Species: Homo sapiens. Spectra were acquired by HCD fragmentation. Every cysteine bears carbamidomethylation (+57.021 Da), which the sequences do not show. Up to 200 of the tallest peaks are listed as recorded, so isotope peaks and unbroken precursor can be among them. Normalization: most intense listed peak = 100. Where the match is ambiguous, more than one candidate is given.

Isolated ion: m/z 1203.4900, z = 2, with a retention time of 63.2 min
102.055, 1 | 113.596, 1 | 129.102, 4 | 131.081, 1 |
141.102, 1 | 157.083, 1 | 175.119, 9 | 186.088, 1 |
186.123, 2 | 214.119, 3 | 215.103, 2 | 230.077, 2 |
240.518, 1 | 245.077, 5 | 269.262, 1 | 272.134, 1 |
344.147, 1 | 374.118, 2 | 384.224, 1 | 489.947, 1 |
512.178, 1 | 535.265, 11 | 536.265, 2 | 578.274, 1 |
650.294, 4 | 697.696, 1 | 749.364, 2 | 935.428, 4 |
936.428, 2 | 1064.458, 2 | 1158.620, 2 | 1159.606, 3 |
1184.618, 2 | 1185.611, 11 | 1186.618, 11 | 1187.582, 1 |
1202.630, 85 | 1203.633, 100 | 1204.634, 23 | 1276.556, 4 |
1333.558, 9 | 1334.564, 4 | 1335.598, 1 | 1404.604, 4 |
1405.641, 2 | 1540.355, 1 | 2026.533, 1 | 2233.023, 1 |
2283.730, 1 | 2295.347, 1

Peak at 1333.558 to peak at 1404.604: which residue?
The match is alanine (A): gap 71.046, residue mass 71.037.

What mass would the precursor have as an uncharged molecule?
Neutral mass = 2 × (m/z − 1.00728) = 2404.965 Da.

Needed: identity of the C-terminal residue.
Residue: arginine (R).

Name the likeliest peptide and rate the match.
VDEEDGGDGQAGPDEGEVDSCLR - 0.99

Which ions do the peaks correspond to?
* 102.055 = imm E
* 175.119 = y1
* 186.088 = int(GQ)
* 215.103 = b2
* 230.077 = int(DGG)
* 245.077 = int(DE)
* 344.147 = b3
* 374.118 = int(DEE)
* 535.265 = y4
* 536.265 = y4 iso1
* 650.294 = y5
* 749.364 = y6
* 935.428 = y8
* 936.428 = y8 iso1
* 1064.458 = y9
* 1276.556 = y11
* 1333.558 = y12
* 1334.564 = y12 iso1
* 1404.604 = y13

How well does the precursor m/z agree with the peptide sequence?
By calculation the m/z is 1203.4853, which means an error of +3.9 ppm.

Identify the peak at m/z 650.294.
The peak at m/z 650.294 is assigned to y5, which represents the last 5 residues (DSCLR), charge 1+.

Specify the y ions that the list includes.
y1, y4, y5, y6, y8, y9, y11, y12 and y13.